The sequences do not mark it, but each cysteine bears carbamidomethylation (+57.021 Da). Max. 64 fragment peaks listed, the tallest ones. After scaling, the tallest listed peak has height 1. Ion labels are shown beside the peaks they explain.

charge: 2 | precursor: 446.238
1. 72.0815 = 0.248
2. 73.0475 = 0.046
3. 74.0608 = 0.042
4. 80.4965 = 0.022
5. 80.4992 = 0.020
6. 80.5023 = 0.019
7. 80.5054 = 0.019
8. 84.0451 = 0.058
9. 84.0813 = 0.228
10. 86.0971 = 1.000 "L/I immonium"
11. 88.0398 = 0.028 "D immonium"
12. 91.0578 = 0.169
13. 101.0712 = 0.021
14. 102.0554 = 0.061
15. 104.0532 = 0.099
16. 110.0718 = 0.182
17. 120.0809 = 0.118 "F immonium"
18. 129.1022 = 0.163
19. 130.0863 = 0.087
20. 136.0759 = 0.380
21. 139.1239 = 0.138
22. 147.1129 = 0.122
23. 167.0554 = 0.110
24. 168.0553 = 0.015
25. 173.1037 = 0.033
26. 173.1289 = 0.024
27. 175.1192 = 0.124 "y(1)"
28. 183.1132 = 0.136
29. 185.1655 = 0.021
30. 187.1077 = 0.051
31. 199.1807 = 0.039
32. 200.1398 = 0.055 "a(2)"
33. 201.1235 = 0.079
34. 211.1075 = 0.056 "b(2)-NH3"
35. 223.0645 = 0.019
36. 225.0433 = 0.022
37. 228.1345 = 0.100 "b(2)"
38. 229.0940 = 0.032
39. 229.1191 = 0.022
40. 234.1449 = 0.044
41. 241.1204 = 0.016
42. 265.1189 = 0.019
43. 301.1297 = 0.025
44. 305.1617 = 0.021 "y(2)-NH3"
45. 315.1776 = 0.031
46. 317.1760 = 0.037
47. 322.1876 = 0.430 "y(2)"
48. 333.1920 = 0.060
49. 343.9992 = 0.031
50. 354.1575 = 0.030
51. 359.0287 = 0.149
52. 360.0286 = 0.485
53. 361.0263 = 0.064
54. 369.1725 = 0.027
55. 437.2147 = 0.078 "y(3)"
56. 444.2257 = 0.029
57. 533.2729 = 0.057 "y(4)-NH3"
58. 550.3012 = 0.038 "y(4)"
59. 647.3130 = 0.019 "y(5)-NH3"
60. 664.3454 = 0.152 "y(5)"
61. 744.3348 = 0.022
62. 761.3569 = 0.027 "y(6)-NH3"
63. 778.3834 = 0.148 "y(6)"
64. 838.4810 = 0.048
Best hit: LNNIDFR (firm)
Formula: C39H62N12O12
Calculated monoisotopic mass: 890.4610 Da
Share of listed intensity explained: 39%
Bonds covered: 6 of 6
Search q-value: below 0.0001

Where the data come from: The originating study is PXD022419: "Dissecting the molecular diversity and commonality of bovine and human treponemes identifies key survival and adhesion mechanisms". Recorded for this sample: organism: Treponema phagedenis; material: cell pellet. The sample was digested using trypsin. The mass spectrometer was Q Exactive.